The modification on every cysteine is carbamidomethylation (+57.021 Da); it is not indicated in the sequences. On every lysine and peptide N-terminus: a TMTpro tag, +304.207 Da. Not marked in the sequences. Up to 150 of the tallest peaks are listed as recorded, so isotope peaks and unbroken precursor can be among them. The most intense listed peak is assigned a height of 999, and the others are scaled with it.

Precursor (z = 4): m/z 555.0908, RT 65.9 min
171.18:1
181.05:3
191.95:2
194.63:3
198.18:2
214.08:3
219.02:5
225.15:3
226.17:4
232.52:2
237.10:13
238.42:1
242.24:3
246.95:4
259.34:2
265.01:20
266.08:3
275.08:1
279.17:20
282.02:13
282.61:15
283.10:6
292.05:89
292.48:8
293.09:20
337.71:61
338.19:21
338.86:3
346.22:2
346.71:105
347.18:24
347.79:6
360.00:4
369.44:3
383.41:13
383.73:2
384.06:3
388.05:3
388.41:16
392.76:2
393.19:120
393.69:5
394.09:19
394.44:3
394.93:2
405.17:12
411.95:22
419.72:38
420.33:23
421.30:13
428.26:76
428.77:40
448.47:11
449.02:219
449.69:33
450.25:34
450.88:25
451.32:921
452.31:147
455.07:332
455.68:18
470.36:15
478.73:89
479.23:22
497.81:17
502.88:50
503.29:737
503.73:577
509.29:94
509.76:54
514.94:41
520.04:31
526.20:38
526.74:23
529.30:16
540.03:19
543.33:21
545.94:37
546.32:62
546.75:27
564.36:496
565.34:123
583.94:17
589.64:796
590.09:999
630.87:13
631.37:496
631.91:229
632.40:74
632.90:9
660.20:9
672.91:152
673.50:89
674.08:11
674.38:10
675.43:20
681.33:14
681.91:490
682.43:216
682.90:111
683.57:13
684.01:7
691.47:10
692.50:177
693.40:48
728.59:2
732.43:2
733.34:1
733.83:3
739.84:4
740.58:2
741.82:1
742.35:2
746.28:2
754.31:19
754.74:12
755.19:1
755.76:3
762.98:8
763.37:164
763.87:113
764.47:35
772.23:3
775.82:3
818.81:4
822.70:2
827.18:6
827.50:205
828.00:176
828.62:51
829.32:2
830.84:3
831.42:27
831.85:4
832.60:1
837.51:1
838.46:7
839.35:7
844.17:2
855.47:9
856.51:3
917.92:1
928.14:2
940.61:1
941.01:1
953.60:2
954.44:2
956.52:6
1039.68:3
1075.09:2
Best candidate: KADAGPITYQLK
Probability: 0.99
Runners-up: n/a
Modified residues: only the fixed ones
Molecular formula: C83[13C]21H172N18[15N]6O27
Calculated mass: 2216.3350 Da
Backbone bonds with an ion: 5 of 11
Observed mass: 2216.334 Da
Residues the ladder does not order: K1-I7
Marked peaks: 451.32 y1 | 564.36 y2 | 692.50 y3 | 346.71 y3^2 | 428.26 y4^2 | 478.73 y5^2 | 631.37 b7^2 | 681.91 b8^2 | 763.37 b9^2 | 827.50 b10^2 | 546.32 y2-H2O | 672.91 b8-H2O^2 | 452.31 y1+i | 565.34 y2+i | 693.40 y3+i

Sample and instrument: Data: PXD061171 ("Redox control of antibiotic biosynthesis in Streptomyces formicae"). Biological source: Streptomyces formicae. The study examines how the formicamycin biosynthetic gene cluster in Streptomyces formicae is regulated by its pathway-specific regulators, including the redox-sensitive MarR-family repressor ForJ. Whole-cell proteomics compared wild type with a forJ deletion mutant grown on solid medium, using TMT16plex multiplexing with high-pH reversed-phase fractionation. Conditions of this sample: material: whole-cell biomass; medium: SFM agar; time: 5 days growth. The enzyme used for digestion was trypsin. Run on Orbitrap Eclipse, fragmented with CID. Expect fragment mass errors of up to 0.5 m/z.